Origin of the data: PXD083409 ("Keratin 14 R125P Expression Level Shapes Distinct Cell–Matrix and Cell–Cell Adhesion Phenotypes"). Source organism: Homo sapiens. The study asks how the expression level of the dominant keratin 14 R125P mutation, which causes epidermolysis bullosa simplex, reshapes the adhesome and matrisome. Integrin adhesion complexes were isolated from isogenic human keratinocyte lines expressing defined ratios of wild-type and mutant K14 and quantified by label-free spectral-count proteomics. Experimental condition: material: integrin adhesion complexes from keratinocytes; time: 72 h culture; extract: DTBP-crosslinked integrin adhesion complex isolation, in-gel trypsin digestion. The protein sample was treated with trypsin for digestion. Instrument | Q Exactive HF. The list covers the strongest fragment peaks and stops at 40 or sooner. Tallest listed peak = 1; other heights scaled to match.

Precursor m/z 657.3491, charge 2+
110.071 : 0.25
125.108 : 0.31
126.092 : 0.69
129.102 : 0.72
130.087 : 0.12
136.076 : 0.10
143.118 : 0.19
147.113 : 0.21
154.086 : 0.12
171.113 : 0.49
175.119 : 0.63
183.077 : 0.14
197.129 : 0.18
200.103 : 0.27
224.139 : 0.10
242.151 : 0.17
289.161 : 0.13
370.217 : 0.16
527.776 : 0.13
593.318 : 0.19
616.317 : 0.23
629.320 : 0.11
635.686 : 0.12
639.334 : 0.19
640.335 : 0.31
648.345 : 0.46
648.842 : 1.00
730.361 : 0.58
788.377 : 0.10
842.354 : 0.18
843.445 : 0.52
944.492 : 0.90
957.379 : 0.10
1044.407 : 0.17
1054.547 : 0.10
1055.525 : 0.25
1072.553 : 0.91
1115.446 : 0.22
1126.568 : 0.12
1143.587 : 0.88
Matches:
1. [+42.0106]-KAQTLNNNVNR	90%
Modifications: acetylation on the N-terminus; Mass error: -0.8 ppm; Intensity explained: 63%; Bonds covered: 8 of 10; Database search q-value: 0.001; Source protein: Laminin subunit alpha-3 (LAMA3, Q16787); Location: 1915-1925; Species: Homo sapiens
What each peak is:
prec-NH3++: 648.842
y9: 1072.553
y8: 944.492
y10: 1143.587
y1: 175.119
y6: 730.361
y7: 843.445
b1: 171.113
prec-H2O++: 648.345
internal AQ: 200.103
y9-NH3: 1055.525
y5: 616.317
a1: 143.118
b2: 242.151
y2: 289.161
y9-H2O++: 527.776
y10-NH3: 1126.568
b2-H2O: 224.139
y9-H2O: 1054.547